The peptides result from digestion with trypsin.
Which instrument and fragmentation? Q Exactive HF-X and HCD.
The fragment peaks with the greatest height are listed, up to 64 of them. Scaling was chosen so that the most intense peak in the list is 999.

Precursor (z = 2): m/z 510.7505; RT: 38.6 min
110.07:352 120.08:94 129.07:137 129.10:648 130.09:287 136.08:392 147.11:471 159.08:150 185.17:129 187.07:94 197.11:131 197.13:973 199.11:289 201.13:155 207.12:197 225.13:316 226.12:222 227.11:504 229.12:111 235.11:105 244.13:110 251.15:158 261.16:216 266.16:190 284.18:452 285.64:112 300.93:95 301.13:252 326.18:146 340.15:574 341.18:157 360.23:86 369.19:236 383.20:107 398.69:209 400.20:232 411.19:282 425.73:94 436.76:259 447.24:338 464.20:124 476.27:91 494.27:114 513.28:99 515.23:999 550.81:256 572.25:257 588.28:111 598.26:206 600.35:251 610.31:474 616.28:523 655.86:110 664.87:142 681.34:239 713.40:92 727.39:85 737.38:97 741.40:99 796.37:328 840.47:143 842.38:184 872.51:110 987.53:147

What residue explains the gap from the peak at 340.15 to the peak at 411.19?
Taking the difference yields 71.04, in agreement with alanine (A), residue mass 71.04.

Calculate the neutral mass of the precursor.
It is 1019.486 Da, since (m/z − 1.00728) × 2 gives that value.

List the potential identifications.
(-17.03)-QIDAYYHK, 99%

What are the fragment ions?
110.07 -> Imm-H; 129.10 -> y1-H2O; 130.09 -> y1-NH3; 136.08 -> Imm-Y; 147.11 -> y1; 197.13 -> a2; 207.12 -> b2-H2O; 225.13 -> b2; 266.16 -> y2-H2O; 284.18 -> y2; 340.15 -> b3; 341.18 -> y5^2; 383.20 -> a4; 398.69 -> y6^2; 411.19 -> b4; 447.24 -> y3; 464.20 -> int(YYH); 610.31 -> y4; 681.34 -> y5; 796.37 -> y6
Likely also present: GRADDTPEVIDNRLEVNK, charge 4, m/z 511.02; its peaks: 261.16 -> y2; 360.23 -> y3; 400.20 -> b4; 515.23 -> b5; 616.28 -> b6; 842.38 -> b8; 872.51 -> y7; 987.53 -> y8